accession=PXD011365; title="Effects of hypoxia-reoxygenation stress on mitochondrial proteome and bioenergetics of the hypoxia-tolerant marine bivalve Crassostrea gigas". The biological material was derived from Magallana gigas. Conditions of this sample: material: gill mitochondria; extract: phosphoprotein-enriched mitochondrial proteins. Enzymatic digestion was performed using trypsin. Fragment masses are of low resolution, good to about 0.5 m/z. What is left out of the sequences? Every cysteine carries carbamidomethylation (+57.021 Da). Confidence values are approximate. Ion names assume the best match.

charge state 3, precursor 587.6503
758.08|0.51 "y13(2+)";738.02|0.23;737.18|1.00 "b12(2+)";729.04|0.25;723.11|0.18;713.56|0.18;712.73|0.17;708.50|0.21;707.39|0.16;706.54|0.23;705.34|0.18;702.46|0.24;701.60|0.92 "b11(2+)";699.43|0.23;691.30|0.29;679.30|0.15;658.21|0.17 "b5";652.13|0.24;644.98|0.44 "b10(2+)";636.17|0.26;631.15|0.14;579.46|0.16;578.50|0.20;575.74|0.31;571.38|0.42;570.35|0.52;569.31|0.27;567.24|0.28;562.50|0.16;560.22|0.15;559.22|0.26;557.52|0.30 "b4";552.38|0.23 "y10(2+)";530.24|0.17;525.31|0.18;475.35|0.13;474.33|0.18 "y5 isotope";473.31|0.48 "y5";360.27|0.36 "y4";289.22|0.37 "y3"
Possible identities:
1. FVFYTFLQEIIAGGR | 0.90
PTMs: none | Elemental formula: C86H125N19O21 | Calculated monoisotopic mass: 1759.9297 Da | Mass error: -0.4 ppm | Bonds covered: 6 of 14 | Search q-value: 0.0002 | Measured neutral mass: 1759.929 Da | Residues the ladder does not order: F1-V2, F3-Y4, F6-I10, G13-R15